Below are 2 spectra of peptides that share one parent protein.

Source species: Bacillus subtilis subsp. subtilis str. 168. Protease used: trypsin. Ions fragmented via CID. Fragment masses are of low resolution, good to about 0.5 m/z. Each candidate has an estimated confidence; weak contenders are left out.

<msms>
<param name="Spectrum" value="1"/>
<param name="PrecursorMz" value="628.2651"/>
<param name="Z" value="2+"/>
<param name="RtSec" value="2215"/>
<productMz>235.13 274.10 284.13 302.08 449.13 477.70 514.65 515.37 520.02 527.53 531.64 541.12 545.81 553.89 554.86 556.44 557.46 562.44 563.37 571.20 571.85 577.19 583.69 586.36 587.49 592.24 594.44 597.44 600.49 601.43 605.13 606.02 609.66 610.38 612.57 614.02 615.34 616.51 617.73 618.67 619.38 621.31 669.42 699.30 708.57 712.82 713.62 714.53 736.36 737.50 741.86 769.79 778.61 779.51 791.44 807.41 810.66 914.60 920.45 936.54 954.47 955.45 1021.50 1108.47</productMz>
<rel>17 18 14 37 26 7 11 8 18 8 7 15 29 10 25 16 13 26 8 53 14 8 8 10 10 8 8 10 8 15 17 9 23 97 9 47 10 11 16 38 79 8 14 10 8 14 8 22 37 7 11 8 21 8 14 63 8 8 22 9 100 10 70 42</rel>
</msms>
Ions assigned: y2 at 235.13 | y5 at 621.31 | y6 at 736.36 | y7 at 807.41 | y8 at 954.47 | y8^2 at 477.70 | y9^2 at 571.20 | b2 at 302.08 | b3 at 449.13 | b6 at 791.44 | b7 at 920.45 | b8 at 1021.50 | b9 at 1108.47 | b2-H2O at 284.13 | a2 at 274.10 | precursor-H2O^2 at 619.38 | y6 isotope at 737.50 | y8 isotope at 955.45
Match: DWFADRETSE
Certainty: 99%
Alternative assignments: none close

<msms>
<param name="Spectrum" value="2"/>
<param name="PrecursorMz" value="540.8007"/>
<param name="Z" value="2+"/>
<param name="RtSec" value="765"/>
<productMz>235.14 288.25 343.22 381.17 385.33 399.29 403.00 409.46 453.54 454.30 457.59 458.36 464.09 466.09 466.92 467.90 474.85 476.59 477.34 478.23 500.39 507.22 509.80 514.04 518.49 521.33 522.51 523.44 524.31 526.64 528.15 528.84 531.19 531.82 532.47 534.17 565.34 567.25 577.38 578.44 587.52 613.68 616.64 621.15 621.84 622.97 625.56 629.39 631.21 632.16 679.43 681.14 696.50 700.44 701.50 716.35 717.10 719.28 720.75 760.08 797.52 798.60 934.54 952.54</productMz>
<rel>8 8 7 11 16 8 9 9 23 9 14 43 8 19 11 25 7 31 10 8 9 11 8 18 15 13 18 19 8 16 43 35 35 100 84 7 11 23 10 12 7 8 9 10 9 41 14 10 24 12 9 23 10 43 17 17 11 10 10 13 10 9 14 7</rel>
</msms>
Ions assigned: y3 at 381.17 | y6 at 696.50 | b3 at 385.33 | b5 at 629.39 | b6 at 700.44 | b7 at 797.52 | b8 at 934.54 | y6-NH3 at 679.43 | precursor-H2O^2 at 531.82 | b6 isotope at 701.50
Match: IRDFPAPHK
Certainty: 95%
Alternative assignments: none close

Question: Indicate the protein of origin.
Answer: Lactate utilization protein B (lutB, O07021).

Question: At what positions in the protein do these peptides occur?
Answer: IRDFPAPHK (451-459), DWFADRETSE (464-473).

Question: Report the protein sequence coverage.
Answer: 19 of the 479 residues, or 4%.